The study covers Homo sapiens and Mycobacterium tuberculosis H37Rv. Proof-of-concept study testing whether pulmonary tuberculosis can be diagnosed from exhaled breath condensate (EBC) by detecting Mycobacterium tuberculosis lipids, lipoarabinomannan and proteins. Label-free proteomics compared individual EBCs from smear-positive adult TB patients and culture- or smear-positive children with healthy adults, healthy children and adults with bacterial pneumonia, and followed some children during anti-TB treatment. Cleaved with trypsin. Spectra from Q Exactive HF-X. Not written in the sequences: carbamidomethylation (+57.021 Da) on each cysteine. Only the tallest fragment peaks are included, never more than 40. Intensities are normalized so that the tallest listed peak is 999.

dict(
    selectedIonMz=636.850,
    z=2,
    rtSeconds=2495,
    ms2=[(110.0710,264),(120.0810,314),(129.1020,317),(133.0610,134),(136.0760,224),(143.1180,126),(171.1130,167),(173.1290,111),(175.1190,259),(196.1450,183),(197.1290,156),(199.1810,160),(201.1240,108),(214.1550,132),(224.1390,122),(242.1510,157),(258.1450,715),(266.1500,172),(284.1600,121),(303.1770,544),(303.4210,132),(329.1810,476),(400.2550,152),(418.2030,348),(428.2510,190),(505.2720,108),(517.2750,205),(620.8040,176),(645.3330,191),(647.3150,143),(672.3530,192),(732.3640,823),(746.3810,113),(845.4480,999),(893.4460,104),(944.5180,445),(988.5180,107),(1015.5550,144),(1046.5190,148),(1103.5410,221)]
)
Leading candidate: SGLAVLSQVDGAR, 99%
Chemical formula: C53H93N17O19
Explained intensity: 62%
Protein match: F420H(2)-dependent biliverdin reductase (Rv2074, P9WLL7)
Taxon: Mycobacterium tuberculosis
Residues whose order the peaks leave open: S1-L3, G11-A12
Peak annotations: GL-CO internal = 143.1180 | GL internal = 171.1130 | LS-CO internal = 173.1290 | y1 = 175.1190 | LS internal = 201.1240 | GLA internal = 242.1510 | b3 = 258.1450 | y3 = 303.1770 | b4 = 329.1810 | a5 = 400.2550 | y4 = 418.2030 | b5 = 428.2510 | y5 = 517.2750 | y6 = 645.3330 | y7 = 732.3640 | y8 = 845.4480 | y9 = 944.5180 | y10 = 1015.5550